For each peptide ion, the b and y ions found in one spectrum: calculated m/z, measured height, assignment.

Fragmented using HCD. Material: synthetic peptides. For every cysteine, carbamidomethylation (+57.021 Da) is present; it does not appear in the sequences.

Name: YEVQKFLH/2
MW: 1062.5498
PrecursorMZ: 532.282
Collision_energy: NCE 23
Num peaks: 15
156.077 869 y1
269.161 100 y2
293.113 999 b2
386.229 430 y6++
392.182 150 b3
416.229 170 y3
450.751 180 y7++
520.240 80 b4
544.324 240 y4
648.335 90 b5
672.383 320 y5
771.451 809 y6
795.404 80 b6
900.494 110 y7
908.488 450 b7

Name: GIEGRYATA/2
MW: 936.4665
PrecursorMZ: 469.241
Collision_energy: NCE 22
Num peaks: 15
171.113 470 b2
191.103 280 y2
262.140 20 y3
300.155 70 b3
374.193 40 b7++
384.188 200 y7++
424.717 190 b8++
440.730 30 y8++
513.278 30 b5
581.304 20 y5
638.326 380 y6
676.341 30 b6
747.378 290 b7
767.368 999 y7
848.426 80 b8

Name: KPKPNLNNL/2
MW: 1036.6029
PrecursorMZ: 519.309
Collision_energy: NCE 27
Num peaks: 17
132.102 130 y1
226.155 599 b2
246.145 559 y2
339.719 20 b6++
354.250 320 b3
360.188 140 y3
396.740 170 b7++
453.761 999 b8++
455.261 150 y8++
473.272 40 y4
565.346 110 b5
678.430 470 b6
684.367 500 y6
792.473 939 b7
812.462 340 y7
906.516 230 b8
909.515 829 y8

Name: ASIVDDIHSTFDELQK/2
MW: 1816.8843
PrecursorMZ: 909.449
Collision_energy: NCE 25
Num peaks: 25
147.113 541 y1
272.160 433 b3
275.171 337 y2
371.229 301 b4
388.255 325 y3
486.256 385 b5
517.298 481 y4
552.770 205 y9++
601.283 361 b6
632.325 217 y5
724.339 518 y12++
773.873 505 y13++
779.393 349 y6
851.426 698 b8
880.441 277 y7
938.458 301 b9
967.473 770 y8
1104.532 999 y9
1217.616 265 y10
1332.643 457 y11
1430.643 385 b13
1447.670 445 y12
1543.728 277 b14
1546.738 301 y13
1671.786 253 b15

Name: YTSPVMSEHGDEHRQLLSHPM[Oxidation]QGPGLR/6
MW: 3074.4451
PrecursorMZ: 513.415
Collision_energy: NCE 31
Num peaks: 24
175.119 260 y1
221.642 160 y4++
250.153 30 y5++
265.118 230 b2
288.203 90 y2
345.224 539 y3
352.150 20 b3
387.700 20 y7++
436.226 999 y8++
442.277 430 y4
449.203 140 b4
499.299 230 y5
504.756 40 y9++
548.271 100 b5
581.646 160 y15+++
624.660 100 y16+++
627.357 280 y6
727.696 140 y19+++
770.710 60 y20+++
774.393 60 y7
799.721 200 y21+++
843.401 110 y22+++
871.445 130 y8
971.468 40 y26+++

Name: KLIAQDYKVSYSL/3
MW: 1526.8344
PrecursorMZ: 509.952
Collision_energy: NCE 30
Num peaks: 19
132.102 999 y1
219.134 619 y2
242.186 90 b2
277.687 10 b5++
355.270 280 b3
426.307 150 b4
530.313 30 b9++
554.366 120 b5
573.830 180 b10++
655.361 70 b11++
669.393 240 b6
696.393 50 y6
698.877 70 b12++
832.456 200 b7
859.456 30 y7
960.551 60 b8
974.483 20 y8
1059.620 20 b9
1146.652 40 b10

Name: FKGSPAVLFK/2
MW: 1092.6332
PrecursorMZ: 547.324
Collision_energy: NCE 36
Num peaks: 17
147.113 230 y1
259.142 80 b5++
276.171 230 b2
294.181 390 y2
333.192 20 b3
407.265 350 y3
420.224 30 b4
473.790 220 y9++
506.334 110 y4
577.371 40 y5
588.314 50 b6
674.424 420 y6
687.382 140 b7
761.456 100 y7
800.466 150 b8
818.477 999 y8
946.572 60 y9

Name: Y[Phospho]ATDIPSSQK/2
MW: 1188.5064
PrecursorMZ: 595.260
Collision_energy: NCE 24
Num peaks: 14
147.113 20 y1
275.171 10 y2
315.074 140 b2
362.203 20 y3
416.122 100 b3
438.227 30 y8++
449.235 30 y4
531.149 210 b4
546.288 999 y5
644.233 250 b5
659.372 130 y6
774.399 150 y7
875.447 220 y8
946.484 20 y9

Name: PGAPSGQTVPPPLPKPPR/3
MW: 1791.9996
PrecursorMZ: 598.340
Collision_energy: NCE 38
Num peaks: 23
155.081 260 b2
175.119 150 y1
226.119 230 b3
272.172 60 y2
297.690 190 y5++
323.171 60 b4
354.232 50 y6++
369.224 450 y3
402.758 120 y7++
410.203 120 b5
451.285 769 y8++
467.225 80 b6
497.319 70 y4
499.811 290 y9++
594.372 999 y5
595.283 210 b7
696.331 230 b8
707.456 120 y6
795.400 220 b9
804.509 819 y7
901.562 539 y8
998.615 919 y9
1097.683 10 y10

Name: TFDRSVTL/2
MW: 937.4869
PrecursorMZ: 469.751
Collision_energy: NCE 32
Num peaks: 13
132.102 480 y1
233.150 470 y2
249.123 90 b2
304.145 20 b5++
353.680 20 b6++
364.150 20 b3
520.251 130 b4
575.351 140 y5
607.283 370 b5
690.378 999 y6
706.352 659 b6
807.400 290 b7
837.446 300 y7

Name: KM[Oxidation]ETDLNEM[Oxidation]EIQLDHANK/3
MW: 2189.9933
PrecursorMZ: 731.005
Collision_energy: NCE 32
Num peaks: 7
469.252 999 y4
584.279 500 y5
621.255 500 b5
697.363 999 y6
734.339 500 b6
825.421 999 y7
938.505 500 y8